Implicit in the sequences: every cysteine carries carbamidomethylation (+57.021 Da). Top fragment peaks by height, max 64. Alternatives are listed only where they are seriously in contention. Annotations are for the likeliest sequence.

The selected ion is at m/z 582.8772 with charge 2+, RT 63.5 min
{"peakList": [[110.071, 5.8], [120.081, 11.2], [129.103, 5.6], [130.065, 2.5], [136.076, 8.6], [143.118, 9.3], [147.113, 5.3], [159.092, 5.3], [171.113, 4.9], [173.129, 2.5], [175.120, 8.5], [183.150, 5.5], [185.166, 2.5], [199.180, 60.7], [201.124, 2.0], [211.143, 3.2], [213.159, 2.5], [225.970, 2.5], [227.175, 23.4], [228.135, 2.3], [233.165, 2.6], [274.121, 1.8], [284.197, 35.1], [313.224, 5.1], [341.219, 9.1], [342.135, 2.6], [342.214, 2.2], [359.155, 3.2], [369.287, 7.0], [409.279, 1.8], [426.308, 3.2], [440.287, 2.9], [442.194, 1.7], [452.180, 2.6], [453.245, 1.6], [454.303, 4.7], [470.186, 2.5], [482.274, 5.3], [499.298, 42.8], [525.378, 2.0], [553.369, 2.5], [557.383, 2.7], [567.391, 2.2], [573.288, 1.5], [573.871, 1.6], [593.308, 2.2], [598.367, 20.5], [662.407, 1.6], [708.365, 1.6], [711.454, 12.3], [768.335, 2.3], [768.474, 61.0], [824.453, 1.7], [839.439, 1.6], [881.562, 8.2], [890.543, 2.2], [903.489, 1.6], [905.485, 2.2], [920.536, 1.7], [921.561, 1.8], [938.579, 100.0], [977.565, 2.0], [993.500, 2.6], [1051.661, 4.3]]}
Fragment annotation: y1 +R 175.120; y4 +PLN 499.298; y5 +V 598.367; y6 +L 711.454; y7 +G 768.474; y8 +L 881.562; y9 +G 938.579; y10 +I 1051.661; b2 +II 227.175; b3 +G 284.197; b5 +LG 454.303; b6 +L 567.391; y4-NH3 482.274; y9-NH3 921.561; a2 199.180; a5 426.308; parent-H2O^2+ 573.871; int. IG-CO 143.118; int. IG 171.113; int. PL-CO 183.150; int. LV-CO 185.166; int. PL 211.143; int. LV 213.159; int. LN 228.135; int. IGLG 341.219
ID: IIGLGLVPLNR 99%
Mods: none; Explained intensity: 78%; Bonds covered: 8 of 10; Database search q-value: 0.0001; Precursor neutral mass: 1163.740 Da; Residues whose order the peaks leave open: P8-N10

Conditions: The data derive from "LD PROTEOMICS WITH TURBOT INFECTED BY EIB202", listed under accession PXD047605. Sample source (organism): Scophthalmus maximus. Experimental condition: material: liver lipid droplets; time: 48 hours post-injection; treatment: PBS injection (control). Protein digestion was performed with trypsin. The instrument in this experiment was Q Exactive HF; ions were fragmented by HCD.